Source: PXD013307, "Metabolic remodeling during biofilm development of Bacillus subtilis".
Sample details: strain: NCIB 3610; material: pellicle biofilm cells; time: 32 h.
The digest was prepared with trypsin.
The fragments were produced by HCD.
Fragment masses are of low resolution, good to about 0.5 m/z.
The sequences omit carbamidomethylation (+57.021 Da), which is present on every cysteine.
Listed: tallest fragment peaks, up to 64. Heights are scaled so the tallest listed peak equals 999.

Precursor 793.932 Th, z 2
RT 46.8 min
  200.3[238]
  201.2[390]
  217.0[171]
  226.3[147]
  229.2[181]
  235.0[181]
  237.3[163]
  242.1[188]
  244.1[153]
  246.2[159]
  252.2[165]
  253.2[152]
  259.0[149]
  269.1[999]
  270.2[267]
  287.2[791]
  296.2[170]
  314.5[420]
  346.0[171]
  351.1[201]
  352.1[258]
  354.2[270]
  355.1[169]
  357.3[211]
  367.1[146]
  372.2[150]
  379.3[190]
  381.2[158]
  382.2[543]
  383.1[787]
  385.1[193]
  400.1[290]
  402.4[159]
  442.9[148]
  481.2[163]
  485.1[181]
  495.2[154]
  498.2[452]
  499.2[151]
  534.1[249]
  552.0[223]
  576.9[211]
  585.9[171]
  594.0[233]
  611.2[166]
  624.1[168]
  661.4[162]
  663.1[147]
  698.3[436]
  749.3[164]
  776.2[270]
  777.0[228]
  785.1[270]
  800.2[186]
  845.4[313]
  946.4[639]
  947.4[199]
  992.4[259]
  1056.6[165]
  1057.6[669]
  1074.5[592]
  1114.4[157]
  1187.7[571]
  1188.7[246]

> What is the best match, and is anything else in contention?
{"AQSLLQTFSLDHVK": "high"}

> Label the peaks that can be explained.
246.2 (y2); 269.1 (b3-H2O); 287.2 (b3); 372.2 (a4); 382.2 (b4-H2O); 383.1 (y3); 400.1 (b4); 481.2 (y4-NH3); 495.2 (b5-H2O); 498.2 (y4); 499.2 (y4 isotope); 611.2 (y5); 698.3 (y6); 785.1 (p-H2O 2+); 845.4 (y7); 946.4 (y8); 947.4 (y8 isotope); 1074.5 (y9); 1187.7 (y10); 1188.7 (y10 isotope)

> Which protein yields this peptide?
Uncharacterized ABC transporter ATP-binding protein YthP (ythP, O34977), residues 106 to 119.

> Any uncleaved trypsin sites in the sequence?
None present.

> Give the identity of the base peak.
The signal at m/z 269.1 is annotated b3-H2O: the first 3 residues (AQS), charge 1+ after loss of water.